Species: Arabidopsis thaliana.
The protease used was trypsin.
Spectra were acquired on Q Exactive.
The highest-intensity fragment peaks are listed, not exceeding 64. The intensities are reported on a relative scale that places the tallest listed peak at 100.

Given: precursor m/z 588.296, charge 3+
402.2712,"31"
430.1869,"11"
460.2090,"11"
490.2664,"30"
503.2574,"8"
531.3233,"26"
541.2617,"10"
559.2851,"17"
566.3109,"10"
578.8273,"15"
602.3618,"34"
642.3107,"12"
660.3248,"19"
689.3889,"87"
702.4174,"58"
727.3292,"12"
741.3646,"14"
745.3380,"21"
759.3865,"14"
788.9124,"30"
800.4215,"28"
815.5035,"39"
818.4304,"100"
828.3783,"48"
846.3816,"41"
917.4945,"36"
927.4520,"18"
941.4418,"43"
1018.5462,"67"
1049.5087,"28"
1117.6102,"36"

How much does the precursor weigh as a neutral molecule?
By the relation M = (m/z − 1.00728) × 3, M is 1761.866 Da.

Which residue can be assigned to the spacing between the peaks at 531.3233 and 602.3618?
Gap: 71.0385 | Match: alanine (A) | Residue mass: 71.0371

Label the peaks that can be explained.
- y4, 402.2712
- internal TDDK, 460.2090
- y5, 531.3233
- y6, 602.3618
- y7, 689.3889
- b7-H2O, 727.3292
- b7, 745.3380
- y15++, 788.9124
- y8-H2O, 800.4215
- y8, 818.4304
- b8-H2O, 828.3783
- b8, 846.3816
- y9, 917.4945
- b9-H2O, 927.4520
- y10, 1018.5462
- y11, 1117.6102

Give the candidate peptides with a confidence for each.
DATDDKVTVESAEAALK
Conf.: 0.99

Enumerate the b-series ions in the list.
b7 and b8.

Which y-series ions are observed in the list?
y4, y5, y6, y7, y8, y9, y10, y11 and y15.

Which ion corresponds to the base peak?
The identity of the m/z 818.4304 peak is y8: the last 8 residues (ESAEAALK), charge 1+.